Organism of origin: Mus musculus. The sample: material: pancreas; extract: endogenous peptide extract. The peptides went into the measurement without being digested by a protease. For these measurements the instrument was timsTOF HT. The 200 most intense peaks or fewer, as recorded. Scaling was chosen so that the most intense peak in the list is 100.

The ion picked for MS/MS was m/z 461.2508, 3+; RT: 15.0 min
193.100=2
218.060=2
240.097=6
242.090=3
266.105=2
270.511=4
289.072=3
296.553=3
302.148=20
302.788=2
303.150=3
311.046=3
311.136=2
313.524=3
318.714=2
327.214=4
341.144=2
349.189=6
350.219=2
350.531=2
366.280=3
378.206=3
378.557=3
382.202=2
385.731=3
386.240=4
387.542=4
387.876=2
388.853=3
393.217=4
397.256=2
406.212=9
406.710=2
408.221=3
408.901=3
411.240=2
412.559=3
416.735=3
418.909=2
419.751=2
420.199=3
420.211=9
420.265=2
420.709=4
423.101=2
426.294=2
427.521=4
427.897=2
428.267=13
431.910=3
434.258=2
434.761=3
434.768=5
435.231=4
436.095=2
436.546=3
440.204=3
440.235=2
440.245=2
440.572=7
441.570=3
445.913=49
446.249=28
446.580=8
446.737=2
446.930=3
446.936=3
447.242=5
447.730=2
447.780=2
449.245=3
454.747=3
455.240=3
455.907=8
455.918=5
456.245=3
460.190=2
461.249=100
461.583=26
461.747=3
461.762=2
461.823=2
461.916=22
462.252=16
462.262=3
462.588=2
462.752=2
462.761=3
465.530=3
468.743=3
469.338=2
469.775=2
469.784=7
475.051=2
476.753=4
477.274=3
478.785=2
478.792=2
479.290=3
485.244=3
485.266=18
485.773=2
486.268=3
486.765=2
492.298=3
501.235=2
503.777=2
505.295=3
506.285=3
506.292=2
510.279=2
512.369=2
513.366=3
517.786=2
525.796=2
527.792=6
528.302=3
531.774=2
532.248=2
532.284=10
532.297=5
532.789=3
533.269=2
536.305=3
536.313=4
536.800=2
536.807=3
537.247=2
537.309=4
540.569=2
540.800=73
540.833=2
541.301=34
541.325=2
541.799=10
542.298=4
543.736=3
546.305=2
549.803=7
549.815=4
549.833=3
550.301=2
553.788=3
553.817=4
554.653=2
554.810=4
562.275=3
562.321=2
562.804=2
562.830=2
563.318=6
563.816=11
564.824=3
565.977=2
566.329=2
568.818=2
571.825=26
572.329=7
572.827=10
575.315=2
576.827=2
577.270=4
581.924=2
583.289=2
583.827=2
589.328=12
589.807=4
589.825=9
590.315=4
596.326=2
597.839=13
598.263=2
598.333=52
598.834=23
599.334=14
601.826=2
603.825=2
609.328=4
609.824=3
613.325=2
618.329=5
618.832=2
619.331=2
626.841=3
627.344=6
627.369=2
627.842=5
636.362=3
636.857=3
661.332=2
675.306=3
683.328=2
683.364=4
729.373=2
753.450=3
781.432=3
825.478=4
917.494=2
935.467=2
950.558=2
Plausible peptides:
#1 (-17.03)-QQASERRLKPW (prob. 99%)
Molecular formula: C61H96N20O17 | Calculated mass: 1380.7262 Da | Precursor mass error: +3.1 ppm | Explained intensity: 38% | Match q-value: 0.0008 | Source protein: Small integral membrane protein 24 (Smim24, Q0VG18) | Location: 21-31 | Organism: Mus musculus | Measured neutral mass: 1380.731 Da | Stretches of unproven order: Q1-Q2, S4-E5
Matched peaks:
302.15 y2+
350.22 y5++
428.27 y6++
536.31 y8++
571.83 y9++
240.10 b2+
311.14 b3+
420.21 b7++
476.75 b8++
540.80 b9++
589.33 b10++
419.75 y6-NH3++
527.79 y8-NH3++
562.83 y9-H2O++
563.32 y9-NH3++
626.84 y10-H2O++
627.34 y10-NH3++
935.47 b8-NH3+
532.28 b9-NH3++
455.24 p-H2O+++
461.25 p+++
426.29 int. RRL
303.15 y2+ iso1
420.71 b7++ iso1
461.58 p+++ iso1
532.79 b9-NH3++ iso1
536.81 y8++ iso1
537.31 y8++ iso2
541.30 b9++ iso1
541.80 b9++ iso2
542.30 b9++ iso3
572.33 y9++ iso1
572.83 y9++ iso2
589.83 b10++ iso1
627.84 y10-NH3++ iso1